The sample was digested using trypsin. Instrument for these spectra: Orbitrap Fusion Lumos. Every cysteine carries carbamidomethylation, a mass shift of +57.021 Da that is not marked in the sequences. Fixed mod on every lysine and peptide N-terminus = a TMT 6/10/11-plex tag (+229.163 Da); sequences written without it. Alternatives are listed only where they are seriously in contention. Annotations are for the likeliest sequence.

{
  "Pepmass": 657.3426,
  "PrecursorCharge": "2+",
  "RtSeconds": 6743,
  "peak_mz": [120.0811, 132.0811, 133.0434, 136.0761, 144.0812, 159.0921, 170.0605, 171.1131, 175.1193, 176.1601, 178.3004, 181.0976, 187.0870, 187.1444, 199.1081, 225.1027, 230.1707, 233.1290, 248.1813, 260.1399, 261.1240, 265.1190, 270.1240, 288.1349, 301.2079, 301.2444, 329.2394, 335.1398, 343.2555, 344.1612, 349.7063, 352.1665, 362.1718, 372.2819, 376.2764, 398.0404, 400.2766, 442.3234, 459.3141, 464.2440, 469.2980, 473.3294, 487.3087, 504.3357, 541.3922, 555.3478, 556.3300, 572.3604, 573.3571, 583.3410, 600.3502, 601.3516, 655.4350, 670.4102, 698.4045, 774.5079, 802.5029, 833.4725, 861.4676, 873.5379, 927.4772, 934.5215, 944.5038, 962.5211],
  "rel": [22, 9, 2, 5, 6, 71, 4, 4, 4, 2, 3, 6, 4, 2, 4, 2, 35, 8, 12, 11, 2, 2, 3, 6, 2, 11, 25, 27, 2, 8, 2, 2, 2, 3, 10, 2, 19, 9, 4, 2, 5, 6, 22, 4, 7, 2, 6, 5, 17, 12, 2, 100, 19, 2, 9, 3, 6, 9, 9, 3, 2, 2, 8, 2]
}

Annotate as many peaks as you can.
{"352.1665": "y2+", "329.2394": "b1+", "400.2766": "b2+", "487.3087": "b3+", "601.3516": "b4+", "698.4045": "b5+", "861.4676": "b6+", "962.5211": "b7+", "469.2980": "b3-H2O+", "583.3410": "b4-H2O+", "944.5038": "b7-H2O+", "301.2444": "a1+", "372.2819": "a2+", "459.3141": "a3+", "573.3571": "a4+", "670.4102": "a5+", "833.4725": "a6+", "934.5215": "a7+", "233.1290": "int(PY-CO)", "260.1399": "int(TW-CO)", "261.1240": "int(PY)", "265.1190": "int(YT)", "270.1240": "int(TW-H2O)", "288.1349": "int(TW)", "344.1612": "int(PYT-H2O)", "362.1718": "int(PYT)", "120.0811": "immonium F", "136.0761": "immonium Y", "159.0921": "immonium W", "230.1707": "whole tag"}

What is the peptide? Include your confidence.
VASNPYTWF, 0.99

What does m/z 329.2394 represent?
m/z: 329.2394 | Ion: b1+ | Description: the first residue (V), charge 1+

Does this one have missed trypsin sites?
None were missed.